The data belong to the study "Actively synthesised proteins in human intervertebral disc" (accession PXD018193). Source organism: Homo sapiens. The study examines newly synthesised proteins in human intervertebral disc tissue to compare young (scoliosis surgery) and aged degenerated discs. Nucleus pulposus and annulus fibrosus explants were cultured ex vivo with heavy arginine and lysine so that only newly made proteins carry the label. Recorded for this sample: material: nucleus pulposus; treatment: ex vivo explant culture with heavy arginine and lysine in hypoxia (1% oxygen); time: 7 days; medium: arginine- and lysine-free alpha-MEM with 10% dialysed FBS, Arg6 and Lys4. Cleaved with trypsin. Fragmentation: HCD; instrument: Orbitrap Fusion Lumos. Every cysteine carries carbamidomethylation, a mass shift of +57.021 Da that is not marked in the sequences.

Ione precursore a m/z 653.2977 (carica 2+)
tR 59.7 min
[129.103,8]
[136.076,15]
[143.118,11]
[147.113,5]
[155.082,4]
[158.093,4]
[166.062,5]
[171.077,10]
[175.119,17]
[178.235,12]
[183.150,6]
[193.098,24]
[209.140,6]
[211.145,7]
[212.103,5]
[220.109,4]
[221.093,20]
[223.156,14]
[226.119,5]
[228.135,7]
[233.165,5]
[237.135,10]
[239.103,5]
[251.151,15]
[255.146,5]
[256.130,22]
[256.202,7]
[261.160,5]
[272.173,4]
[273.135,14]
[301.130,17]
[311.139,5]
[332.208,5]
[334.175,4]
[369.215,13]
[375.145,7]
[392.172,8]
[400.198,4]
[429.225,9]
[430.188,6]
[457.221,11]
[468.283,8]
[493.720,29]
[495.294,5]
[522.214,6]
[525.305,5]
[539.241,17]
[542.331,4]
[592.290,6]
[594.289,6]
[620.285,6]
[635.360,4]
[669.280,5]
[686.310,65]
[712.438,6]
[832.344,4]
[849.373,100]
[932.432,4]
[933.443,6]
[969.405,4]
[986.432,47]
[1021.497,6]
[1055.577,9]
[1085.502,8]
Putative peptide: GYVHYFFGCR
Estimated probability: 0.99
Next best: -
PTMs: only the fixed ones | Calculated mass: 1304.5761 Da | Mass error: +3.7 ppm | Bond coverage: 7 of 9 | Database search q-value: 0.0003 | Protein's organism: Homo sapiens | Order not shown by the fragments: G1-Y2, G8-C9
Marked peaks:
[129.103,8] (?)
[136.076,15] (immonium Y)
[143.118,11] (?)
[147.113,5] (?)
[155.082,4] (?)
[158.093,4] (y1-NH3)
[166.062,5] (?)
[171.077,10] (?)
[175.119,17] (y1)
[178.235,12] (?)
[183.150,6] (?)
[193.098,24] (a2)
[209.140,6] (int(VH-CO))
[211.145,7] (?)
[212.103,5] (?)
[220.109,4] (?)
[221.093,20] (b2)
[223.156,14] (?)
[226.119,5] (?)
[228.135,7] (?)
[233.165,5] (?)
[237.135,10] (int(VH))
[239.103,5] (?)
[251.151,15] (?)
[255.146,5] (?)
[256.130,22] (?)
[256.202,7] (?)
[261.160,5] (?)
[272.173,4] (?)
[273.135,14] (int(HY-CO))
[301.130,17] (int(HY))
[311.139,5] (int(YF))
[332.208,5] (?)
[334.175,4] (?)
[369.215,13] (?)
[375.145,7] (y3-NH3)
[392.172,8] (y3)
[400.198,4] (int(YVH))
[429.225,9] (a4)
[430.188,6] (?)
[457.221,11] (b4)
[468.283,8] (?)
[493.720,29] (y7++)
[495.294,5] (?)
[522.214,6] (y4-NH3)
[525.305,5] (?)
[539.241,17] (y4)
[542.331,4] (?)
[592.290,6] (a5)
[594.289,6] (?)
[620.285,6] (b5)
[635.360,4] (?)
[669.280,5] (y5-NH3)
[686.310,65] (y5)
[712.438,6] (?)
[832.344,4] (y6-NH3)
[849.373,100] (y6)
[932.432,4] (?)
[933.443,6] (?)
[969.405,4] (y7-NH3)
[986.432,47] (y7)
[1021.497,6] (?)
[1055.577,9] (?)
[1085.502,8] (y8)
Likely interfering peptide: HLVDEPQNLIK, 2+, precursor 653.36. Ions: y1 147.113, b2 251.151, b5 594.289, y6 712.438, b8 933.443, y9 1055.577